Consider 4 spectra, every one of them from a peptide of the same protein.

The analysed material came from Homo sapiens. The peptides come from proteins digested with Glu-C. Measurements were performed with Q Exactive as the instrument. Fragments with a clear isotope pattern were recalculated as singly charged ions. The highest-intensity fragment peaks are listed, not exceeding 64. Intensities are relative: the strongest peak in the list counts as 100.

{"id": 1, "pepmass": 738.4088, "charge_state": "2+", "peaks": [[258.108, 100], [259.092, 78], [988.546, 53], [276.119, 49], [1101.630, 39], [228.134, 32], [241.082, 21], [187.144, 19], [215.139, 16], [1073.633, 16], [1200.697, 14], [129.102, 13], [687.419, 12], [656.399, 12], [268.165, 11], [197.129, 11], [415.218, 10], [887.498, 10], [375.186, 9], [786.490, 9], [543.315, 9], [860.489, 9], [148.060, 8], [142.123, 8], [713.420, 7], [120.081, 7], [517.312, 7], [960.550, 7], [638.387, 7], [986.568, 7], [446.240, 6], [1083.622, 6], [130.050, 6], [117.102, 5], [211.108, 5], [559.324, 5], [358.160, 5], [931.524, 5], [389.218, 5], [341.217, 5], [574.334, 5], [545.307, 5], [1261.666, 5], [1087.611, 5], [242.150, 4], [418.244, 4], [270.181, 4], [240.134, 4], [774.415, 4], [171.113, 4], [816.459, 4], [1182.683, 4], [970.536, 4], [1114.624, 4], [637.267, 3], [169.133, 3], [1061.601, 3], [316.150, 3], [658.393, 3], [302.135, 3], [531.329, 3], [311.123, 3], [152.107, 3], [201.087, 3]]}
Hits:
  LTAEKLGFAGLVQE | high, 99%
Fragment annotation: y1 148.06; y2 276.12; y3 375.19; y10 1061.60; b2 215.14; b4 415.22; b5 543.32; b6 656.40; b7 713.42; b8 860.49; b9 931.52; b10 988.55; b11 1101.63; b12 1200.70; y1-H2O 130.05; y2-H2O 258.11; y2-NH3 259.09; y3-NH3 358.16; b2-H2O 197.13; b3-H2O 268.17; b6-H2O 638.39; b10-H2O 970.54; b11-H2O 1083.62; b12-H2O 1182.68; a2 187.14; a10 960.55; a11 1073.63; int(LG) 171.11; int(AE) 201.09; int(VQ) 228.13; int(AGL) 242.15; int(GLV) 270.18; int(TAE) 302.14; int(LVQ) 341.22; int(LGFA) 389.22; imm(F) 120.08

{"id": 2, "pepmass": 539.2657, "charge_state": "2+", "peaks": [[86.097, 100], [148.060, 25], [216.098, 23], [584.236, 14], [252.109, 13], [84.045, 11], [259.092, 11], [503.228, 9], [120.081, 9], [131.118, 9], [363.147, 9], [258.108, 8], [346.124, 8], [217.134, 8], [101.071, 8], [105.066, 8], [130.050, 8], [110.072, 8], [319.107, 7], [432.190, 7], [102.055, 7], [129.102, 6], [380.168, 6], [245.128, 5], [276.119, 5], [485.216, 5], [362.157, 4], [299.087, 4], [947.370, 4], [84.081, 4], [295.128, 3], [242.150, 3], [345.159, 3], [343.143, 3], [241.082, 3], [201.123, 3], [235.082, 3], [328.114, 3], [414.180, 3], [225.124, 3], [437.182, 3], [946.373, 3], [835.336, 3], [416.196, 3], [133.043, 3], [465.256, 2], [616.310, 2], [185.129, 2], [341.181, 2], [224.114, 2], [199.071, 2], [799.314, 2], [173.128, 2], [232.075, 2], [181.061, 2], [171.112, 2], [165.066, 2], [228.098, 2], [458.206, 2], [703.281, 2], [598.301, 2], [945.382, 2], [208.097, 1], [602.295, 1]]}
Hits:
  ISC[+57.0215]ALAVSQE | fairly high, 95%
Fragment annotation: y1 148.06; y2 276.12; y3 363.15; b2 201.12; b4 432.19; b6 616.31; y1-H2O 130.05; y2-H2O 258.11; y2-NH3 259.09; y3-NH3 346.12; b3-H2O 343.14; b4-H2O 414.18; b6-H2O 598.30; a2 173.13; int(AV) 171.11; int(AL) 185.13; int(SQ) 216.10; int(C[+57.0215]A) 232.08; int(SC[+57.0215]A) 319.11; int(C[+57.0215]AL) 345.16; int(C[+57.0215]ALA) 416.20; imm(E-H2O) 84.05; imm(L/I) 86.10; imm(Q) 101.07; imm(E) 102.06; imm(C(cam)) 133.04

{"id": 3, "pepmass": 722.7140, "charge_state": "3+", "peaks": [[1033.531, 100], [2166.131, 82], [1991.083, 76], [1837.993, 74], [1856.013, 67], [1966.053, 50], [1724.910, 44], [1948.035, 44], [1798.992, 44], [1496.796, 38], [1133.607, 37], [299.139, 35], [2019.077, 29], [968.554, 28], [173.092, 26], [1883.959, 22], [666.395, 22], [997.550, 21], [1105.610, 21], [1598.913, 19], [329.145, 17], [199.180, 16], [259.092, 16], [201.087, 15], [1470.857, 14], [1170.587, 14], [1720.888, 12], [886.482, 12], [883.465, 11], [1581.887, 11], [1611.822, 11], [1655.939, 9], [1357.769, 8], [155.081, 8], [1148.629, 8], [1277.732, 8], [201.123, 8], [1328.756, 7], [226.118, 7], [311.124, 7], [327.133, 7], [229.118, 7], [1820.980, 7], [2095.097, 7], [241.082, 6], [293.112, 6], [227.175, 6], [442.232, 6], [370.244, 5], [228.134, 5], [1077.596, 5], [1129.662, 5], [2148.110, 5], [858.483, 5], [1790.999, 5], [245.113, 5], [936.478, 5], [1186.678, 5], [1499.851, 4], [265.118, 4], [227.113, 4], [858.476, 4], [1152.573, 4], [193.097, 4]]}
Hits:
  AEQLLDRGIHPIRIADGYE | high, 99%
Fragment annotation: y2 311.12; y8 936.48; y9 1033.53; y10 1170.59; y13 1496.80; y14 1611.82; y15 1724.91; y16 1837.99; y17 1966.05; y18 2095.10; b2 201.09; b3 329.15; b4 442.23; b8 883.47; b10 1133.61; b13 1499.85; b16 1798.99; b17 1856.01; b18 2019.08; y2-H2O 293.11; y10-H2O 1152.57; y16-NH3 1820.98; y17-H2O 1948.04; a2 173.09; a10 1105.61; a18 1991.08; parent 2166.13; int(LL-CO) 199.18; int(LD-CO) 201.12; int(LL) 227.18; int(LD) 229.12; int(PIRIAD) 666.40

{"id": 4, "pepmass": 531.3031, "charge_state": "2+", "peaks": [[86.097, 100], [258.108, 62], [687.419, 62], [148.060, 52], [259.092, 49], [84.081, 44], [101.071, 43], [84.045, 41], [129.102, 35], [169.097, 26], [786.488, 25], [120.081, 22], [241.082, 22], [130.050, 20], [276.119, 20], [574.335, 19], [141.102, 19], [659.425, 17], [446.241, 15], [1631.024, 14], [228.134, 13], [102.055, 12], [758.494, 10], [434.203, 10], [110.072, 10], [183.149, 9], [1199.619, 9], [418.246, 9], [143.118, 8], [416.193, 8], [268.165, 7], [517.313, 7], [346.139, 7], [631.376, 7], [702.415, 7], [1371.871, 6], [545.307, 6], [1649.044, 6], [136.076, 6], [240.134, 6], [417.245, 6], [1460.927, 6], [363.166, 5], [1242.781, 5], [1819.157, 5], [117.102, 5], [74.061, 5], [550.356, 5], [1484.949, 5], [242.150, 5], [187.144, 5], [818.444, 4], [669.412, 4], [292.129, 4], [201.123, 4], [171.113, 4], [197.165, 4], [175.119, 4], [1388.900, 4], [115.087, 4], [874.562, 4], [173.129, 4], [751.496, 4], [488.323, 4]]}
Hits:
  KLGFAGLVQE | high, 99%
Fragment annotation: y1 148.06; y2 276.12; b5 517.31; b6 574.34; b7 687.42; b8 786.49; y1-H2O 130.05; y2-H2O 258.11; y2-NH3 259.09; b7-H2O 669.41; a7 659.43; a8 758.49; int(LG-CO) 143.12; int(LG) 171.11; int(VQ) 228.13; int(AGL) 242.15; imm(E-H2O) 84.05; imm(K-NH3) 84.08; imm(L/I) 86.10; imm(Q) 101.07; imm(E) 102.06; imm(F) 120.08

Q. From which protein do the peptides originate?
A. T-complex protein 1 subunit epsilon (CCT5, P48643).

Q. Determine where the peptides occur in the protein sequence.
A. AEQLLDRGIHPIRIADGYE (120-138), LTAEKLGFAGLVQE (348-361), KLGFAGLVQE (352-361), ISCALAVSQE (427-436).

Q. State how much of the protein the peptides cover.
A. 43/541 residues (8%).